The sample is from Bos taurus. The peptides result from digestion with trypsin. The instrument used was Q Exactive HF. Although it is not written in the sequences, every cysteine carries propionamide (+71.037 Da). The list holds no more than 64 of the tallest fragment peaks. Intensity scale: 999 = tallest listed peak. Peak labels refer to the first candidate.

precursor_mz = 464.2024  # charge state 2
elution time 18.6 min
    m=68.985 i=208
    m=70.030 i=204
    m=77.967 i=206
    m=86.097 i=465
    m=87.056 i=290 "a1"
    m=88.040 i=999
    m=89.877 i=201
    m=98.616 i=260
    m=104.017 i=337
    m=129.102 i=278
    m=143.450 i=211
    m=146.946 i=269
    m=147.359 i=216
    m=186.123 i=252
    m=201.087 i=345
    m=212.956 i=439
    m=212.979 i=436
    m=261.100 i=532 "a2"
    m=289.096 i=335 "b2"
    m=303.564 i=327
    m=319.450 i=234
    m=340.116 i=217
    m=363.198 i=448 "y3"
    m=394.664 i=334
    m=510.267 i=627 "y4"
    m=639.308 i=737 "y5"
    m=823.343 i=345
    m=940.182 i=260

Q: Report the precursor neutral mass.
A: 926.390 Da, the result of (m/z minus 1.00728) times 2.

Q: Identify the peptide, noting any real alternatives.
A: NCEFSTR
Assignment confidence: 0.99